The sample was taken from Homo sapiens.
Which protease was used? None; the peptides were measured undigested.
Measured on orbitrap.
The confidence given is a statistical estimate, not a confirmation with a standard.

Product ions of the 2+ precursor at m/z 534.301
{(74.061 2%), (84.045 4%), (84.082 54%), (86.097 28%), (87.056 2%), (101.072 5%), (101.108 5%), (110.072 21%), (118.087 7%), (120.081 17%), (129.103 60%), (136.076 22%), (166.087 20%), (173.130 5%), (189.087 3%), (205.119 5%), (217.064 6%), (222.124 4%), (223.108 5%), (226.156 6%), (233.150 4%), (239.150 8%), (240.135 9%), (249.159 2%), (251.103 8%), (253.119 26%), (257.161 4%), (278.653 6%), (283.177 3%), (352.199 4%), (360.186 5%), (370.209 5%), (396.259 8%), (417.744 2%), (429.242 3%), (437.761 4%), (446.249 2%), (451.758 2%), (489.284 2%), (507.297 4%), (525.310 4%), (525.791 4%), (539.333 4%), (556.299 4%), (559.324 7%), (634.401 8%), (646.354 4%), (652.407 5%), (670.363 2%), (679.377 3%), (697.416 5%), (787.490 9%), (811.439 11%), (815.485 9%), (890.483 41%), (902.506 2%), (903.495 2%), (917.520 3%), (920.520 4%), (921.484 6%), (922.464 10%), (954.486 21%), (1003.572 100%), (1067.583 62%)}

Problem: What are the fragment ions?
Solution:
| m/z | ion |
|---|---|
| 166.087 | y1 |
| 253.119 | y2 |
| 811.439 | y7 |
| 257.161 | b2 |
| 539.333 | b5 |
| 652.407 | b6 |
| 815.485 | b7 |
| 902.506 | b8 |
| 451.758 | b8^2 |
| 921.484 | y8-H2O |
| 922.464 | y8-NH3 |
| 239.150 | b2-H2O |
| 240.135 | b2-NH3 |
| 634.401 | b6-H2O |
| 101.108 | a1 |
| 525.791 | parent-NH3^2 |
| 1067.583 | parent |
| 283.177 | internal GPK |
| 396.259 | internal GPKI |
| 84.045 | immonium Q-NH3 |
| 84.082 | immonium K-NH3 |
| 86.097 | immonium L/I |
| 101.072 | immonium Q |
| 120.081 | immonium F |
| 136.076 | immonium Y |

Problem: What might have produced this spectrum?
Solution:
1. KQGPKIYSF, high, 99%

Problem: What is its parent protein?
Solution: ATP-dependent RNA helicase DHX29 (DHX29, Q7Z478), residues 61 to 69.